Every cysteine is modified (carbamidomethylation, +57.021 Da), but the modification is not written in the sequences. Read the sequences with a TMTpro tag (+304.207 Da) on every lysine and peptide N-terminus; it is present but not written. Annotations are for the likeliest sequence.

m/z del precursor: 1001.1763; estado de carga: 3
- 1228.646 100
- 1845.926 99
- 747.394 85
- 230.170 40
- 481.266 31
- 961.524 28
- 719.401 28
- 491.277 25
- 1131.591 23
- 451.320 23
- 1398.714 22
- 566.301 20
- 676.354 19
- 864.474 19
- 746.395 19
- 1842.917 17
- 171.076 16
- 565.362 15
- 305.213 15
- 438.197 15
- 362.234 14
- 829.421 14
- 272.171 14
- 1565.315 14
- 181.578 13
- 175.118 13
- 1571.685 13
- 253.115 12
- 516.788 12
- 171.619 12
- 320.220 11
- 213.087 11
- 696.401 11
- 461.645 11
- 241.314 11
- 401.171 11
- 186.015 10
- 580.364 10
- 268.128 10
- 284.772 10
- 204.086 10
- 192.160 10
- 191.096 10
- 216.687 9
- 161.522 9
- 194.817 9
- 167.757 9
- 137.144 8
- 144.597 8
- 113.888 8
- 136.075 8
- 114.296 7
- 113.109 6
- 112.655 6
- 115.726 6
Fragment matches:
451.320 y1+
565.362 y3+
864.474 y6+
961.524 y7+
481.266 y7++
1131.591 y9+
566.301 y9++
1228.646 y10+
1398.714 y12+
362.234 b1+
491.277 b2+
676.354 b4+
747.394 b5+
719.401 a5+
171.076 int. P[Oxidation]G
268.128 int. P[Oxidation]GP
438.197 int. P[Oxidation]GPP[Oxidation]G
305.213 cleaved tag
Candidate: GEQGAP[Oxidation]GPSGFQGLP[Oxidation]GPP[Oxidation]GPP[Oxidation]GEGGK
Confidence: very low
Alternative assignments: n/a
Precursor neutral mass: 3000.507 Da

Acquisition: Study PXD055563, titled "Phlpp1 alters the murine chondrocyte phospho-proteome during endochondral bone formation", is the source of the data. Material from Mus musculus was analysed. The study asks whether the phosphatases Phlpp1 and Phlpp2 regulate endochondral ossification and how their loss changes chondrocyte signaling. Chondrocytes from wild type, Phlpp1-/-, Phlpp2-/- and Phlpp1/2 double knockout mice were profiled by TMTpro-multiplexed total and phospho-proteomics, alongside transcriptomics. Recorded for this sample: material: chondrocytes; extract: total protein (unenriched); fraction: 11. enzyme=trypsin. Instrument used: Orbitrap Fusion Lumos.